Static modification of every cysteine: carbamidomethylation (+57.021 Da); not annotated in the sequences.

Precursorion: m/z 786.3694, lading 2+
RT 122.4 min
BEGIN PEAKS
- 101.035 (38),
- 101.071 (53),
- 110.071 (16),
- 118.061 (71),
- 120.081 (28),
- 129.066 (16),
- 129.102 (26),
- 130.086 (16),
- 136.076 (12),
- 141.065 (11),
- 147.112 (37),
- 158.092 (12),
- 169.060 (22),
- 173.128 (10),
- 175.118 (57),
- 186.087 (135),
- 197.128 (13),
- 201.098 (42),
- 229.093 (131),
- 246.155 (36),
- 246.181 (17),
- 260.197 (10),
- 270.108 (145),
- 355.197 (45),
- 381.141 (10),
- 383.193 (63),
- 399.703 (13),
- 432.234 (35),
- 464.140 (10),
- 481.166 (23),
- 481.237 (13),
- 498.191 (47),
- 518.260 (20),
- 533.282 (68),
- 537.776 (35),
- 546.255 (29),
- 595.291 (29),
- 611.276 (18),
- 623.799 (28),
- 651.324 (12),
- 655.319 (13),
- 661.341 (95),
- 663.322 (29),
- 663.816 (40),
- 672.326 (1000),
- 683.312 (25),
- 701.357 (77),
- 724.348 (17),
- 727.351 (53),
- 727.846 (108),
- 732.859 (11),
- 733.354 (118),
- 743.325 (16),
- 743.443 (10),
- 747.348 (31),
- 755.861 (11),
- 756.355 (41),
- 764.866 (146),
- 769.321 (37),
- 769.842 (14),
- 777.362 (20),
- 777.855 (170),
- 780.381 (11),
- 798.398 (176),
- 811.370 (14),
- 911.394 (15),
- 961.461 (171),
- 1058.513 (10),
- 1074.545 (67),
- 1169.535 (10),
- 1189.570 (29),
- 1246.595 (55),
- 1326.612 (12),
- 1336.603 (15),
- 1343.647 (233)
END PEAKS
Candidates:
1. (+43.01)-GQPGDIYHQTWAR	99%
Theoretical neutral mass: 1570.7277 Da
Precursor error: -2.2 ppm
Share of listed intensity explained: 74%
Bond coverage: 12 of 12
Species: Homo sapiens
Stretches of unproven order: none
Peaks accounted for: y11 2+ (672.326), y11 (1343.647), y6 (798.398), y7 (961.461), p-NH3 2+ (777.855), internal-PGD (270.108), b2 (229.093), y12-NH3 2+ (727.846), y5 (661.341), y4 (533.282), y8 (1074.545), internal-PGDI (383.193), y1 (175.118), y10 (1246.595), y12-H2O 2+ (727.351), imm Q (101.071), b5 (498.191), a2 (201.098), y11-NH3 2+ (663.816), b1 (101.035), y2 (246.155), y8 2+ (537.776), y3 (432.234), y9 2+ (595.291), internal-PGDIY (546.255), y11-H2O 2+ (663.322), y9 (1189.570), y10 2+ (623.799), internal-PGDIYH (683.312), b5-NH3 (481.166), p-H2O 2+ (777.362), b6 (611.276), imm H (110.071), b8 (911.394), y7 2+ (481.237), y6 2+ (399.703), imm Y (136.076), y1-NH3 (158.092), y6-H2O (780.381)

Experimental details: The sample under study is from Homo sapiens. Sample conditions: material: cell line; strain: 59M. Enzyme: trypsin. How were the ions fragmented? By HCD.